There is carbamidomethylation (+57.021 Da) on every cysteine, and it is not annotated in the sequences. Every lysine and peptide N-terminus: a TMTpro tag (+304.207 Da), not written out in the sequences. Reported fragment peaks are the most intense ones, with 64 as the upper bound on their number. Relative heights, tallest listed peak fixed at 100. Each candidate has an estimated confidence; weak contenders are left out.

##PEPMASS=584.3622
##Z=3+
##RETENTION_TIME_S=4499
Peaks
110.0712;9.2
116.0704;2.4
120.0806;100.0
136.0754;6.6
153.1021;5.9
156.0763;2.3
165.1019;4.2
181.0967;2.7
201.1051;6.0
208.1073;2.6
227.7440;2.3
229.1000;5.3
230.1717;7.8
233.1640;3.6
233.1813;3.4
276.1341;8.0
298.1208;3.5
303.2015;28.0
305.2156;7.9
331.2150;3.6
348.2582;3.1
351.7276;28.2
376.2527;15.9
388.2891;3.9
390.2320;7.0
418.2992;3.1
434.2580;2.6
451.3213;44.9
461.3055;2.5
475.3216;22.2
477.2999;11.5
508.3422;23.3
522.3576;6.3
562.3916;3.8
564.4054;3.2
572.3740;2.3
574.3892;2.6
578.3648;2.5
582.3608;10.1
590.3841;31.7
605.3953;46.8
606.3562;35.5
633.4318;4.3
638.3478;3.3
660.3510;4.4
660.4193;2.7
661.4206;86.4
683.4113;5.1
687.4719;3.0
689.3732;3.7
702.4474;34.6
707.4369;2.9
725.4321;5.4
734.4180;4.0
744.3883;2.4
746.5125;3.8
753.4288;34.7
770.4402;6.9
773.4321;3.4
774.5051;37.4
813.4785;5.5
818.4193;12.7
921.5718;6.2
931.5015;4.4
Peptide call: ATLAIFQPPGK [confident]
Modifications: only the fixed ones
Precursor mass error: +0.5 ppm
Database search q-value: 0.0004
Species: Homo sapiens
Order not shown by the fragments: none
Matched peaks: imm. F 120.0806; FQ internal 276.1341; y3++ 303.2015; tag ion 305.2156; a1+ 348.2582; y4++ 351.7276; b1+ 376.2527; y1+ 451.3213; b2+ 477.2999; y2+ 508.3422; a3+ 562.3916; b3-H2O+ 572.3740; precursor-H2O+++ 578.3648; b3+ 590.3841; y3+ 605.3953; b4+ 661.4206; y4+ 702.4474; a5+ 746.5125; b5+ 774.5051; y5-NH3+ 813.4785; b6+ 921.5718

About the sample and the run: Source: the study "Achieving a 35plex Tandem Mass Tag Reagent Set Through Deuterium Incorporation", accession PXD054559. The sample was sourced from Homo sapiens. Conditions of this sample: material: cells. Peptides were generated by digestion with trypsin. Dissociation method: HCD.